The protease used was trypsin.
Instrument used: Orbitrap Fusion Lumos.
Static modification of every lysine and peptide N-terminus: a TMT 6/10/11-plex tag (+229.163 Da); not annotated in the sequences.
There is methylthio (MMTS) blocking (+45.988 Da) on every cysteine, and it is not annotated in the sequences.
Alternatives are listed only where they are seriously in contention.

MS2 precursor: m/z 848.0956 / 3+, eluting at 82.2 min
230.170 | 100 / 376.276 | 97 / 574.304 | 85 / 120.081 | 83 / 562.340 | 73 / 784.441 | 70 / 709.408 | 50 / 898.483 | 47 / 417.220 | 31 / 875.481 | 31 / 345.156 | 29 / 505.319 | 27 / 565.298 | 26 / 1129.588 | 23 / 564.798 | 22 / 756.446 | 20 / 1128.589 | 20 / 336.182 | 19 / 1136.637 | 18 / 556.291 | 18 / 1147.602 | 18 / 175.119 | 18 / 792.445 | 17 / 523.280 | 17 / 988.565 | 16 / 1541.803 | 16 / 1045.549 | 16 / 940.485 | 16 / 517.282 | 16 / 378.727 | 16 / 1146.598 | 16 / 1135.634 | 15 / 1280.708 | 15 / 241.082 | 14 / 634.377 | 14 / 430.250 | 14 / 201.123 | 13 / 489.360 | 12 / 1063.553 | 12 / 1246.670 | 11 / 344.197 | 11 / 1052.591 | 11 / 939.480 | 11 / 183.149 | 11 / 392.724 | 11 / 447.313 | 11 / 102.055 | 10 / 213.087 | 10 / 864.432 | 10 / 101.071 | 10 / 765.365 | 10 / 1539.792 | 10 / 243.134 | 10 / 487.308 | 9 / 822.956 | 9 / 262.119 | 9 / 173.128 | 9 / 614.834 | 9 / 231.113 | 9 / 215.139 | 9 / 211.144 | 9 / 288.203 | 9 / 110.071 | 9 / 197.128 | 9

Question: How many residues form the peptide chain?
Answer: It has 18 residues.

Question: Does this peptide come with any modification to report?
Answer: Yes, this peptide carries phosphorylation on T13 and oxidation on M14.

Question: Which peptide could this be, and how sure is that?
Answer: {"EASGPINFTVFLT(+79.97)M(+15.99)FGEK": "95%"}

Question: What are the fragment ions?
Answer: immonium E 102.055, immonium F 120.081, internal TV-CO 173.128, internal PI-CO 183.149, internal TV 201.123, internal PI 211.144, tag ion 230.170, internal NF 262.119, y1 376.276, b2 430.250, y2-H2O 487.308, y2 505.319, b3 517.282, b4-H2O 556.291, y3 562.340, b4 574.304, y4 709.408, a6 756.446, b6 784.441, y5-CH4SO 792.445, b7 898.483, y6-H3PO4 939.480, b8 1045.549, b9-H2O 1128.589, b9-H2O isotope 1129.588, b9 1146.598, b9 isotope 1147.602

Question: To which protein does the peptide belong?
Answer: Myosin regulatory light chain 11 (Myl11, P97457), residues 73 to 90; the same sequence is also encoded elsewhere (other genes: 1).

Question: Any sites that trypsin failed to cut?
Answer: Missed cleavages: none.